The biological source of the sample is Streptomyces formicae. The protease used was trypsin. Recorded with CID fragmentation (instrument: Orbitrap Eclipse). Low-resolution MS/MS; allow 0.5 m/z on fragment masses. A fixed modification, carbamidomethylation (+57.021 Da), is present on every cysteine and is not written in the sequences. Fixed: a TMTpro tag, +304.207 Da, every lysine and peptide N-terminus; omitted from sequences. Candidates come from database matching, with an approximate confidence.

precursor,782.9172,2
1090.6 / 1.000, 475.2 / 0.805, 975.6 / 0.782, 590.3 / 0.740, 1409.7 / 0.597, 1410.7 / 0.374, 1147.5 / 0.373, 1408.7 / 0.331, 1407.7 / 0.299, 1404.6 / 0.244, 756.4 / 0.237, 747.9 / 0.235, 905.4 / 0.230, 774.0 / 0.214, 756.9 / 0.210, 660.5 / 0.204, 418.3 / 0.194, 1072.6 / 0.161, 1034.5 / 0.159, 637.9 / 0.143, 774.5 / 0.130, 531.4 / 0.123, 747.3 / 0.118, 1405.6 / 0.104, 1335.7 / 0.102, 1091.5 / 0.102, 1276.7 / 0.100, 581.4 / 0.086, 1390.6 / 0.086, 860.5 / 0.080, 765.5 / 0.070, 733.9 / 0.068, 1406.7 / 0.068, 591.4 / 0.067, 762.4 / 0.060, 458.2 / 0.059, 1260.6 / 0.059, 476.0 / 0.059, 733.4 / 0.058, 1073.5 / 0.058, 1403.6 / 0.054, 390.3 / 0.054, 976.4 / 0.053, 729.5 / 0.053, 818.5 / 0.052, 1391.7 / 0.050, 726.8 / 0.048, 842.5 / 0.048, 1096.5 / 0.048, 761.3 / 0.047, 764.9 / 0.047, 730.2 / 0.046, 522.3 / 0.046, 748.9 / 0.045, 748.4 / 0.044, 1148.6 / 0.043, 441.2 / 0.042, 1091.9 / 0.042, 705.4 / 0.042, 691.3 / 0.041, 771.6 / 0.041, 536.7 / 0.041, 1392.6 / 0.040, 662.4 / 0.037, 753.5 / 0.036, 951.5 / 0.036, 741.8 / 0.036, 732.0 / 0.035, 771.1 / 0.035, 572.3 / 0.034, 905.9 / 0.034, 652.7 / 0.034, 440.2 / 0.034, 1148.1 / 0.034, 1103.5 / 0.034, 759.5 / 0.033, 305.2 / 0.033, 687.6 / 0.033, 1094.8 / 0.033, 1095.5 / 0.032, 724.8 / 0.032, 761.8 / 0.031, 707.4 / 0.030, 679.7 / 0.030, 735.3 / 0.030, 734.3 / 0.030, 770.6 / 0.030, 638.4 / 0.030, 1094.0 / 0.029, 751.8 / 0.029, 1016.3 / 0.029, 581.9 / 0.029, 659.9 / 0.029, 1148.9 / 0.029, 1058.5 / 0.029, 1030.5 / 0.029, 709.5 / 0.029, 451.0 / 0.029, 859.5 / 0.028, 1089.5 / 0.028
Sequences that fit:
1. LLESIDDWNR: almost certain, 99%
Elemental formula: C63[13C]7H110N16[15N]2O22
Theoretical neutral mass: 1563.8218 Da
Explained intensity: 53%
Protein's organism: Streptomyces formicae
Order not shown by the fragments: none
Interpreted peaks: {"a1": 390.3, "b1": 418.3, "y3-NH3": 458.2, "y3": 475.2, "b2": 531.4, "y4-H2O": 572.3, "y4": 590.3, "y4 M+1": 591.4, "b3": 660.5, "y5": 705.4, "b4-H2O": 729.5, "b4": 747.3, "precursor-H2O++": 774.0, "y6": 818.5, "b5-H2O": 842.5, "b5": 860.5, "y7": 905.4, "b6": 975.6, "b6 M+1": 976.4, "y8": 1034.5, "b7-H2O": 1072.6, "b7-H2O M+1": 1073.5, "b7": 1090.6, "b7 M+1": 1091.5, "y9": 1147.5, "b8": 1276.7, "b9": 1390.6, "b9 M+1": 1391.7}